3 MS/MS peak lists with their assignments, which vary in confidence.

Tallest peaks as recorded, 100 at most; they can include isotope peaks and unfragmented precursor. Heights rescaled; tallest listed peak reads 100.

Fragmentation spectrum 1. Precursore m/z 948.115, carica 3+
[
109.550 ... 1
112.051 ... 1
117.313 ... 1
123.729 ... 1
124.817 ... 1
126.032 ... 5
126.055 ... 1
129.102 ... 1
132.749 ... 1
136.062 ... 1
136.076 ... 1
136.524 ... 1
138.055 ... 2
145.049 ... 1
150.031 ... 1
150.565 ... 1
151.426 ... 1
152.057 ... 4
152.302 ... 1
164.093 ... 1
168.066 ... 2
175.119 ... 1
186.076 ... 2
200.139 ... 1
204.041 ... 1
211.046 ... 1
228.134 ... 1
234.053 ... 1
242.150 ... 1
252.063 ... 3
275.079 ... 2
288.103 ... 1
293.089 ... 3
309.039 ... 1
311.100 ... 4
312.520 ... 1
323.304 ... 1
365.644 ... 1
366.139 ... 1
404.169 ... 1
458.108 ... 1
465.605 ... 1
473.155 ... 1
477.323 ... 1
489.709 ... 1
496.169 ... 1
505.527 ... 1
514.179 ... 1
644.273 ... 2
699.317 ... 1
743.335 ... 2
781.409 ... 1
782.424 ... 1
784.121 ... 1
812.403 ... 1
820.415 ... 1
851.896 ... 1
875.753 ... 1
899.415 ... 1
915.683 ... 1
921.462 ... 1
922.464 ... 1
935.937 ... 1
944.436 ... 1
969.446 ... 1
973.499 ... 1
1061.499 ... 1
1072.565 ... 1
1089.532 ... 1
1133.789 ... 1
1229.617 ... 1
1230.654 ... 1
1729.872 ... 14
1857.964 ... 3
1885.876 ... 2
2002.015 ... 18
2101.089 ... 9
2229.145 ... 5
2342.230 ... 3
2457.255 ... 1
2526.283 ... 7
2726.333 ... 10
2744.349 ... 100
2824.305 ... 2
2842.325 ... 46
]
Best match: S(ph)MSDLQVGSKPSTSREPISSSSPLER (65%); else SMS(ph)DLQVGSKPSTSREPISSSSPLER (20%)
The fragments leave the site open.
Observed mass: 2841.323 Da
Ion assignments, assuming the first:
* 175.119 = y1+
* 288.103 = b3-H3PO4+
* 644.273 = b6-H3PO4+
* 743.335 = b7-H3PO4+
* 1072.565 = y10+
* 1729.872 = y16+
* 1857.964 = y17+
* 2002.015 = y19+
* 2101.089 = y20+
* 2229.145 = y21+
* 2342.230 = y22+
* 2457.255 = y23+
* 2526.283 = y24-H2O+
* 2842.325 = parent+

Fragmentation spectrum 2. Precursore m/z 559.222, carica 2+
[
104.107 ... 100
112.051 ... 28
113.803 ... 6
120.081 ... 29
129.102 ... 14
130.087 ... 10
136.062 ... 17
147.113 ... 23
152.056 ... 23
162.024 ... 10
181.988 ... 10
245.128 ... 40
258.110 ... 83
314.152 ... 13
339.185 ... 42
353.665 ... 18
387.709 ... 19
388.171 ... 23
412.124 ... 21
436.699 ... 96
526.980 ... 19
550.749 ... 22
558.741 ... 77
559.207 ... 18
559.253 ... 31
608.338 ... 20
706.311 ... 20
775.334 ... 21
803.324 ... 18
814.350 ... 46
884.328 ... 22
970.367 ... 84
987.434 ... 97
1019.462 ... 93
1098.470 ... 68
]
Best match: FPS(ph)PPS(ph)PTK (90%); else FPS(ph)PPSPT(ph)K (10%)
The fragments leave the site open.
Calculated mass: 1116.4294 Da | Share of listed intensity explained: 34% | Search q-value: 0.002 | Organism: Exaiptasia diaphana | Observed mass: 1116.429 Da | Order not shown by the fragments: P4-T8
Ion assignments, assuming the first:
* 120.081 = imm F
* 129.102 = y1-H2O+
* 130.087 = y1-NH3+
* 147.113 = y1+
* 245.128 = b2+
* 314.152 = b3-H3PO4+
* 353.665 = y6++
* 388.171 = y7-H3PO4++
* 412.124 = b3+
* 436.699 = y8-H3PO4++
* 608.338 = y6-H3PO4+
* 706.311 = y6+
* 775.334 = y7-H3PO4+
* 970.367 = y8+

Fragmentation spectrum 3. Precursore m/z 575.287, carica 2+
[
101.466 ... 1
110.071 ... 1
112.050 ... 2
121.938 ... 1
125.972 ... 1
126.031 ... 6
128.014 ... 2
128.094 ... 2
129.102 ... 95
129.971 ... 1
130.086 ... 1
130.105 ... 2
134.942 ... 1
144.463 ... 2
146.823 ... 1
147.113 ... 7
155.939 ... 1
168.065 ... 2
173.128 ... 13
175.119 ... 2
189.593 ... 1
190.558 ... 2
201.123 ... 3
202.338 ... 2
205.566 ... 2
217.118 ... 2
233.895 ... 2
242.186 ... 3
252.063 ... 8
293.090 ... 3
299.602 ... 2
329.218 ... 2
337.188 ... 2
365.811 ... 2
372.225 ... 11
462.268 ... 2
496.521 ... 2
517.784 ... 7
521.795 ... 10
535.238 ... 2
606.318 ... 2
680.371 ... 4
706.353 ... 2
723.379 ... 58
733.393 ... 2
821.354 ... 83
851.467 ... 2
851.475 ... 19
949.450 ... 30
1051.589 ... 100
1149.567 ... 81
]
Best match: SLKPNAS(ph)PQK (90%)
Calculated mass: 1148.5591 Da | Share of listed intensity explained: 69% | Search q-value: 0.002 | Organism: Exaiptasia diaphana | Observed mass: 1148.559 Da | Order not shown by the fragments: S1-L2, P4-S7, P8-Q9
Ion assignments:
* 129.102 = y1-H2O+
* 130.086 = y1-NH3+
* 130.105 = y1-H2O+ 13C
* 147.113 = y1+
* 173.128 = a2+
* 201.123 = b2+
* 329.218 = b3+
* 372.225 = y3+
* 680.371 = b7-H3PO4+
* 723.379 = y7-H3PO4+
* 821.354 = y7+
* 851.475 = y8-H3PO4+
* 949.450 = y8+
* 1149.567 = parent+

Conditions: The origin of the sample is Exaiptasia diaphana. Digestion protease: trypsin. Note that fragments of known charge are reported as if singly charged.